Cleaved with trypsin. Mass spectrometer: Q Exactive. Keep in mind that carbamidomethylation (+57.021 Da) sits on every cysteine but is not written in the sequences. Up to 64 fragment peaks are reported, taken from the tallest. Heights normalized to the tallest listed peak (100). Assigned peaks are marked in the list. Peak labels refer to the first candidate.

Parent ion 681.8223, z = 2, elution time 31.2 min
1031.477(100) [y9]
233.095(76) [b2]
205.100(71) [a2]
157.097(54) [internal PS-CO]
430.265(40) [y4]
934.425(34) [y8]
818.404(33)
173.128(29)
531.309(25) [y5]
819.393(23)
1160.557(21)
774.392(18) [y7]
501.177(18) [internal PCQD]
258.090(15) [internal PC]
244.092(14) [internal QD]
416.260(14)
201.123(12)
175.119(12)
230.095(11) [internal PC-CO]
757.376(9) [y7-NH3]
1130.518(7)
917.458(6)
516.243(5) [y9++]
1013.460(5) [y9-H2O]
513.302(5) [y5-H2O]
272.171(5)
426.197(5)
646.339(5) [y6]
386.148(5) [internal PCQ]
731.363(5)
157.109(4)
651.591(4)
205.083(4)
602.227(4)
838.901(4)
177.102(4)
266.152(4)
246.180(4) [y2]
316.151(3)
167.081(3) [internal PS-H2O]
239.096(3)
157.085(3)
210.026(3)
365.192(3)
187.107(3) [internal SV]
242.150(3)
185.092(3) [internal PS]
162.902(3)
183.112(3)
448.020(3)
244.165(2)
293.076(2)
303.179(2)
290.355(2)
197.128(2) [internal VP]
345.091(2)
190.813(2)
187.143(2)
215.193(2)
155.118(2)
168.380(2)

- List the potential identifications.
  TMVPCQDTPSVK [99%]

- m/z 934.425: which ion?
  Assignment for m/z 934.425: y8, i.e. the last 8 residues (CQDTPSVK), charge 1+.